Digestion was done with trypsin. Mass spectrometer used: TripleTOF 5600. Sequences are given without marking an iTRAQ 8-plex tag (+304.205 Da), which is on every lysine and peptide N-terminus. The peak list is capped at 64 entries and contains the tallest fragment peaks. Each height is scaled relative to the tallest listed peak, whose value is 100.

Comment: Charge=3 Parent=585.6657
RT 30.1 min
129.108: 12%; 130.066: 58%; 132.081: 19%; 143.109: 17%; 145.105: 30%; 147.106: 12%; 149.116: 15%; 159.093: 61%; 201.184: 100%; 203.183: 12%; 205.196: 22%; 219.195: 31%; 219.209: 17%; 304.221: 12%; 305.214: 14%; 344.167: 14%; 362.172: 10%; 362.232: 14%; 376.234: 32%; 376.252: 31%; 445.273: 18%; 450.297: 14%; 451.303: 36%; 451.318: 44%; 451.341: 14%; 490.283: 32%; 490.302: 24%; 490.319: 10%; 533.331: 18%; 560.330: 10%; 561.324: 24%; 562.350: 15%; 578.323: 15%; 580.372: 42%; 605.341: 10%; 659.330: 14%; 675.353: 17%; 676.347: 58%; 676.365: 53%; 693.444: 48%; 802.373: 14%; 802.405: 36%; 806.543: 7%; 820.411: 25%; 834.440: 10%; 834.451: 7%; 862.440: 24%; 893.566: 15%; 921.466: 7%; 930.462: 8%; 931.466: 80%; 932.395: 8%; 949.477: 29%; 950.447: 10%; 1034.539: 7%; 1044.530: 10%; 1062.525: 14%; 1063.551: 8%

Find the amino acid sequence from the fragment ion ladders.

The 3+ precursor ion, m/z 585.6657, has neutral mass 1753.975 Da.

The y series is read from the C-terminus and starts from water plus a proton (19.018):
y1 451.318: +432.300 = K(+304.21)
y2 580.372: +129.054 = E
y3 693.444: +113.072 = L/I
y4 806.543: +113.099 = L/I
y5 893.566: +87.023 = S
Spacing between the final y ion and MH+: 861.42 = residues left unassigned

Here is the b series, read from the N-terminus and starting from a proton (1.007):
b1 376.252: +375.245 = A with the terminal +304.21
b2 490.302: +114.050 = N
b3 561.324: +71.022 = A
b4 676.365: +115.041 = D
b5 862.440: +186.075 = W
b6 949.477: +87.037 = S

Peptide: ANADWSIIEK | calculated mass: 1753.982 Da. Note that the steps do not separate L from I.

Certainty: 0.99
Annotation:
- 451.32: y1
- 580.37: y2
- 693.44: y3
- 806.54: y4
- 893.57: y5
- 376.25: b1
- 490.30: b2
- 561.32: b3
- 676.37: b4
- 862.44: b5
- 949.48: b6
- 1062.53: b7
- 562.35: y2-H2O
- 659.33: b4-NH3
- 931.47: b6-H2O
- 1044.53: b7-H2O
- 533.33: a3
- 834.45: a5
- 921.47: a6
- 159.09: imm. W
- 305.21: whole tag